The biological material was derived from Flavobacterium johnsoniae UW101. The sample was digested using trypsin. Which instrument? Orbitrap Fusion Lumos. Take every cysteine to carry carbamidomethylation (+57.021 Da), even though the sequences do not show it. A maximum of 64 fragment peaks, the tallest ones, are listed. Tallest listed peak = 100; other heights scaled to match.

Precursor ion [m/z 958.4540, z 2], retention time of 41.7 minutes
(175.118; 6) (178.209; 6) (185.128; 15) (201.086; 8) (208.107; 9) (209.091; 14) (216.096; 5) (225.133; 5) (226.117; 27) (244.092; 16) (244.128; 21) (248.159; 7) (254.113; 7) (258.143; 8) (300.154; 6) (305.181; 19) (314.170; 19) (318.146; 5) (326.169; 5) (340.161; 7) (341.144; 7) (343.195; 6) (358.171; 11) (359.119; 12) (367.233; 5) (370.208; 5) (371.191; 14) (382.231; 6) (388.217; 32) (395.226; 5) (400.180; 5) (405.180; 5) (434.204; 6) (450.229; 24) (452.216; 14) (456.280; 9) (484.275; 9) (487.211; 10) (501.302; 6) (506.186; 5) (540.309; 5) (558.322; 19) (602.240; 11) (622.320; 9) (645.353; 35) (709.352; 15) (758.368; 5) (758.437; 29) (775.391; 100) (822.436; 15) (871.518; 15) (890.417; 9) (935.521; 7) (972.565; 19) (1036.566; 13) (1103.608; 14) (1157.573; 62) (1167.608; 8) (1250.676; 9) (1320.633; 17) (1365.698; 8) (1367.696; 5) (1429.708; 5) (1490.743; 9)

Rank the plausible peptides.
{"DKNEDFMTILSGIM[+15.9949]GTK": "99%"}

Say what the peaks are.
b2-H2O+ 226.117, b2+ 244.128, y2+ 248.159, int(LSG) 258.143, y3+ 305.181, int(GIM[+15.9949]) 318.146, b3-H2O+ 340.161, b3-NH3+ 341.144, b3+ 358.171, int(NED) 359.119, y4-CH4SO+ 388.217, int(SGIM[+15.9949]) 405.180, y4-H2O+ 434.204, y4+ 452.216, b4+ 487.211, y5-CH4SO+ 501.302, int(NEDF) 506.186, y6-CH4SO+ 558.322, b5+ 602.240, y6+ 622.320, y7-CH4SO+ 645.353, y7+ 709.352, y8-CH4SO+ 758.437, y8+ 822.436, y9-CH4SO+ 871.518, y9+ 935.521, y10-CH4SO+ 972.565, y10+ 1036.566, y11-CH4SO+ 1103.608, y11+ 1167.608, y12-CH4SO+ 1250.676, y13-CH4SO+ 1365.698, y13+ 1429.708
Looks chimeric with: IAELGIYPAVDPLDSTSR (2+, m/z 959.00): y1+ 175.118, b2+ 185.128, b3+ 314.170, y4+ 450.229, b5+ 484.275, y7+ 775.391, y8+ 890.417, y11+ 1157.573, y12+ 1320.633, y14+ 1490.743